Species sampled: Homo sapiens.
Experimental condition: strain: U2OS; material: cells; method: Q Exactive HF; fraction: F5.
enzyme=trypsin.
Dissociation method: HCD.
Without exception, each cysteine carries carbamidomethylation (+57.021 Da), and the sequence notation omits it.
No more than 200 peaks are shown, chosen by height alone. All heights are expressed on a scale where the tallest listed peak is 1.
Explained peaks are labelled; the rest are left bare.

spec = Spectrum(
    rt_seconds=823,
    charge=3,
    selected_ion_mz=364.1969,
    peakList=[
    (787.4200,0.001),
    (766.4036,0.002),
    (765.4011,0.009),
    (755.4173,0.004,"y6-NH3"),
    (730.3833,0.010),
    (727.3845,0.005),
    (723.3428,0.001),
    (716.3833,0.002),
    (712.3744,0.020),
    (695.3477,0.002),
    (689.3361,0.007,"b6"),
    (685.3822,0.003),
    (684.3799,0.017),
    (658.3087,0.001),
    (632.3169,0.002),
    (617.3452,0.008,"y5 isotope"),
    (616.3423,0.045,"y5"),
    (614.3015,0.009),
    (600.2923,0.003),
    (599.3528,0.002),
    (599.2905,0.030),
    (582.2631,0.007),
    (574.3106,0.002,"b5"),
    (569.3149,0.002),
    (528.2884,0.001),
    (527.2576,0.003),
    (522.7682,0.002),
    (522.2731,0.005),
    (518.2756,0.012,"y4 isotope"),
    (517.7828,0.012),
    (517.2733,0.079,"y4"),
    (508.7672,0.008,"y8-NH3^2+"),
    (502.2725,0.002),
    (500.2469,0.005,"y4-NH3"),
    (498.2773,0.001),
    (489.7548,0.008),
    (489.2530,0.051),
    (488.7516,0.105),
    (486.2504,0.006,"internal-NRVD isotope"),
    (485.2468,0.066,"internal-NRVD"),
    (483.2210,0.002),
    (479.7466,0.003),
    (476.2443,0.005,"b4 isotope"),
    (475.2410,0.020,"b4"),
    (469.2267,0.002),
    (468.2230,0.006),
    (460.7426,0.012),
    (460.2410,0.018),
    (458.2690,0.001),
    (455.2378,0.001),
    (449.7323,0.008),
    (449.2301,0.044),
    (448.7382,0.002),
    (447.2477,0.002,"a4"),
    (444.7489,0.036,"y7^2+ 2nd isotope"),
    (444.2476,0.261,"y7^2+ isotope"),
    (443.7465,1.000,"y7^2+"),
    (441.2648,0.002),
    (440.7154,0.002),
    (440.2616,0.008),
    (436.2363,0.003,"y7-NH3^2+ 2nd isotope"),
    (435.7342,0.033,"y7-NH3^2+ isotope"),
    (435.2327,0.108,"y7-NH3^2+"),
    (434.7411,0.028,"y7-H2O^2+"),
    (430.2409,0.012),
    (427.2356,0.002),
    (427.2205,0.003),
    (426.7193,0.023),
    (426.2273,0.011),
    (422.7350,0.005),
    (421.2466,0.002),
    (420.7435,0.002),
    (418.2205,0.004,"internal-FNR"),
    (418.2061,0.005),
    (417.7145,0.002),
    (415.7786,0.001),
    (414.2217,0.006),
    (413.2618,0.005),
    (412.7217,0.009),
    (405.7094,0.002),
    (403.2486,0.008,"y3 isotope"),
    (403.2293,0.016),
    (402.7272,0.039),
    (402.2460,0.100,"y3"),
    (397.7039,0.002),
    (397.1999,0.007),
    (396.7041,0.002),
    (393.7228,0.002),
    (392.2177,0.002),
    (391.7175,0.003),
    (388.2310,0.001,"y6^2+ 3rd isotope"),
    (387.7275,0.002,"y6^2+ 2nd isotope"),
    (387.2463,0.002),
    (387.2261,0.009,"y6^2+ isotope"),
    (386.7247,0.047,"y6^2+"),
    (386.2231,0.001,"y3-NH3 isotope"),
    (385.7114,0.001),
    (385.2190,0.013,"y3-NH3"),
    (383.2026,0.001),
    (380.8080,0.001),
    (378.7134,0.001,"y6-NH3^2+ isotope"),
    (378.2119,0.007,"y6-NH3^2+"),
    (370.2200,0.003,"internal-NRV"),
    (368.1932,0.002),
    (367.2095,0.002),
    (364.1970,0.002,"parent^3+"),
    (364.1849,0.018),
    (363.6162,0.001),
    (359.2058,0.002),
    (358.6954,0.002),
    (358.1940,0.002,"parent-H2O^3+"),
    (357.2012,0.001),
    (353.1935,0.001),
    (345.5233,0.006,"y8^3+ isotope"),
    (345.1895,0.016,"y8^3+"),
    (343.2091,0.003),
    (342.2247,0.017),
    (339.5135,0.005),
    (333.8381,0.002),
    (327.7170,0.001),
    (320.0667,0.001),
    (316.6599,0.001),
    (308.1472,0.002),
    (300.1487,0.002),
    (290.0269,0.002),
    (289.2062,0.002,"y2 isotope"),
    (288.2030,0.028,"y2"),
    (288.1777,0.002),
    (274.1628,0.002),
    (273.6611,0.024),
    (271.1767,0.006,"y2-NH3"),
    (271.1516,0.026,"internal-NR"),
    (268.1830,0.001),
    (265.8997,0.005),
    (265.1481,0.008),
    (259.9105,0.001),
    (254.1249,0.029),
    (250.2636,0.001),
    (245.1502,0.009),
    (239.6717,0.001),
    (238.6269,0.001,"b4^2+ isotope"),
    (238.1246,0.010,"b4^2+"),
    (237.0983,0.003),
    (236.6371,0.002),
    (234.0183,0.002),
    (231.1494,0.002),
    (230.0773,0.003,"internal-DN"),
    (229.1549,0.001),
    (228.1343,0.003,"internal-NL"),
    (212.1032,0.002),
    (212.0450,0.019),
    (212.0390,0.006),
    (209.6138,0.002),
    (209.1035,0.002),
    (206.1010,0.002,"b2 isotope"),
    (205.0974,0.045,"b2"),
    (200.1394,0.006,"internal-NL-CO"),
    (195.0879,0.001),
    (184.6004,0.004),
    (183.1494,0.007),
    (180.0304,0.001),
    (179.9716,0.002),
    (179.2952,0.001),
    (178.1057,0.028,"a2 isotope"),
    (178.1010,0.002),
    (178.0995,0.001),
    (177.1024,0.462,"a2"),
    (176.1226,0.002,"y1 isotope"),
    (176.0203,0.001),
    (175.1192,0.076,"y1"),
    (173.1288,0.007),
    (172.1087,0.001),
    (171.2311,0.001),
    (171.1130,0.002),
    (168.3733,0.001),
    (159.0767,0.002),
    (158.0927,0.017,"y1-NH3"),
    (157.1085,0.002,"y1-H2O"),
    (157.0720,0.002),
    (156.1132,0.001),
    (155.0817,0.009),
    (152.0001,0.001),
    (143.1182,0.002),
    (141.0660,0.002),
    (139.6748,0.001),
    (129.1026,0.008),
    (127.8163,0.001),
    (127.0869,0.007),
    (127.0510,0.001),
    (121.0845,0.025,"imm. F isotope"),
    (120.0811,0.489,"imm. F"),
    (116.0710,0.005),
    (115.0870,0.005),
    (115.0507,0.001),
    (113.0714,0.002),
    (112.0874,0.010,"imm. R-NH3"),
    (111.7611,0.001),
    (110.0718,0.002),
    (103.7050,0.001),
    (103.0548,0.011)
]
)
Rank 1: GFNRVDNLR 99%
PTMs: none
Elemental formula: C46H75N17O14
Precursor error: +0.9 ppm
Share of listed intensity explained: 78%
Cleavages seen: 8 of 8
Source protein: Zinc finger and BTB domain-containing protein 17 (ZBTB17, Q13105)
Measured neutral mass: 1089.569 Da
Stretches of unproven order: none